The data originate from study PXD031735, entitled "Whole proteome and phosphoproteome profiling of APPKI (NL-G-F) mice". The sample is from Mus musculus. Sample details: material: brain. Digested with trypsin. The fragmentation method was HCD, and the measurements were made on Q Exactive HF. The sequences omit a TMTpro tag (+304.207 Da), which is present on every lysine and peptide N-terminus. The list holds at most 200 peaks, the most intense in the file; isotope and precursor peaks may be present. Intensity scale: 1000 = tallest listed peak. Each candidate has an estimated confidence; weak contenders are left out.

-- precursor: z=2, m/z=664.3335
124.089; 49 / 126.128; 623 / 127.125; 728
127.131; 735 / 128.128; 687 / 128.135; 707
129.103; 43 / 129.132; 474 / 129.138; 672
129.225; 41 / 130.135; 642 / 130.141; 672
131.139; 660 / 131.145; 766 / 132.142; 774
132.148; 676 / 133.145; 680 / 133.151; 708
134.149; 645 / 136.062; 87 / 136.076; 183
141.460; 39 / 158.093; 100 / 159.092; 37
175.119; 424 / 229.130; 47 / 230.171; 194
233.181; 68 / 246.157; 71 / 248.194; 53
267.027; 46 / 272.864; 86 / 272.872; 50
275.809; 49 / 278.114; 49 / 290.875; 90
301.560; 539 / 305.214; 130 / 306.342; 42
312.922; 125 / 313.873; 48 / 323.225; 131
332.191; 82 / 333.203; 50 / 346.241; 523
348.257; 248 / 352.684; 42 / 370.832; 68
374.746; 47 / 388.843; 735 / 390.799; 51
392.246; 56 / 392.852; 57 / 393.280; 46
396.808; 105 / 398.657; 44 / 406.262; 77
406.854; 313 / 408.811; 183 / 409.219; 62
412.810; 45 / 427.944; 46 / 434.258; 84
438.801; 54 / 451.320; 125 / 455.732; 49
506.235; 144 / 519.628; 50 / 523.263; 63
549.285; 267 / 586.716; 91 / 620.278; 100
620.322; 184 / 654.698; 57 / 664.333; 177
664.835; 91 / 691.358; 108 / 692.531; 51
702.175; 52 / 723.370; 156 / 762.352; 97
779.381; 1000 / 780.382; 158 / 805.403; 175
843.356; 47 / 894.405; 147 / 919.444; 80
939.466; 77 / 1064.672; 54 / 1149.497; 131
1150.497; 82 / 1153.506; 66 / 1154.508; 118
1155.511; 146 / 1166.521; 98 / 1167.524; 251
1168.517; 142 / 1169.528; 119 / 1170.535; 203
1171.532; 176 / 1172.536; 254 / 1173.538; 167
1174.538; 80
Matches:
1. EDAANNYAR [confident]
Calculated monoisotopic mass: 1326.6489 Da | Mass error: +2.7 ppm | Backbone bonds with an ion: 8 of 8
Fragment ions: 779.381 (y7+), 132.142 (reporter ion), 131.145 (reporter ion), 127.131 (reporter ion), 127.125 (reporter ion), 133.151 (reporter ion), 128.135 (reporter ion), 128.128 (reporter ion), 133.145 (reporter ion), 132.148 (reporter ion), 129.138 (reporter ion), 130.141 (reporter ion), 131.139 (reporter ion), 134.149 (reporter ion), 130.135 (reporter ion), 126.128 (reporter ion), 129.132 (reporter ion), 175.119 (y1+), 549.285 (b2+), 620.322 (b3+), 136.076 (imm(Y)), 664.333 (prec++), 805.403 (b5+), 780.382 (y7+ M+1), 894.405 (y8+), 506.235 (y4-NH3+), 305.214 (intact tag), 691.358 (b4+), 620.278 (y5-NH3+), 158.093 (y1-NH3+), 762.352 (y7-NH3+), 664.835 (prec++ M+1), 434.258 (b1+), 919.444 (b6+), 406.262 (a1+), 246.157 (y2+), 523.263 (y4+), 409.219 (y3+), 229.130 (y2-NH3+)